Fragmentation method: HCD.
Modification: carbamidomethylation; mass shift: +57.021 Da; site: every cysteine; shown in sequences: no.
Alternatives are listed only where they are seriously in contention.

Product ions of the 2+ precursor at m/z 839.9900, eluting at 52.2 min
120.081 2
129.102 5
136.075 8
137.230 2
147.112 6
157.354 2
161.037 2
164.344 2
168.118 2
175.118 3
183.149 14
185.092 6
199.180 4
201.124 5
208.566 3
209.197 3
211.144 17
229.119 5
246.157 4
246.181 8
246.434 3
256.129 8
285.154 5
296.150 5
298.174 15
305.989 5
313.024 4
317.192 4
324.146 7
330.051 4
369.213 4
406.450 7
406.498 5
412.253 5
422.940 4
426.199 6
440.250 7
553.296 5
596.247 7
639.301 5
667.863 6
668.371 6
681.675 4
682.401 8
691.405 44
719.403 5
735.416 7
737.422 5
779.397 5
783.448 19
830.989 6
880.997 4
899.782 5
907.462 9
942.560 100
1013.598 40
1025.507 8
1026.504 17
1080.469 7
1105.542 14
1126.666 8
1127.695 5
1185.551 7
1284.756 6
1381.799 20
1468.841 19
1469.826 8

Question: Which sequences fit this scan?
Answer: LPSPGTLAPTTLQGVVK 0.99

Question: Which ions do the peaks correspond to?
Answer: 147.112 [y1], 246.181 [y2], 942.560 [y9], 1013.598 [y10], 1284.756 [y13], 1381.799 [y14], 691.405 [y14(2+)], 1468.841 [y15], 783.448 [y16(2+)], 211.144 [b2], 298.174 [b3], 553.296 [b6], 737.422 [b8], 129.102 [y1-H2O], 682.401 [y14-H2O(2+)], 719.403 [b8-H2O], 183.149 [a2], 830.989 [parent-H2O(2+)], 185.092 [internal-PS], 256.129 [internal-PGT], 285.154 [internal-QGV], 369.213 [internal-PGTL], 440.250 [internal-PGTLA]

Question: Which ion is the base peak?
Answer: For m/z 942.560, the assignment is y9: the last 9 residues (PTTLQGVVK), charge 1+.

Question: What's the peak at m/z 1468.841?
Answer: The signal at m/z 1468.841 corresponds to y15, namely the last 15 residues (SPGTLAPTTLQGVVK), charge 1+.

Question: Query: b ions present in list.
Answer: b2, b3, b6 and b8.

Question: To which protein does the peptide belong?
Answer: Antigen peptide transporter 2 (TAP2, Q03519), residues 453 to 469.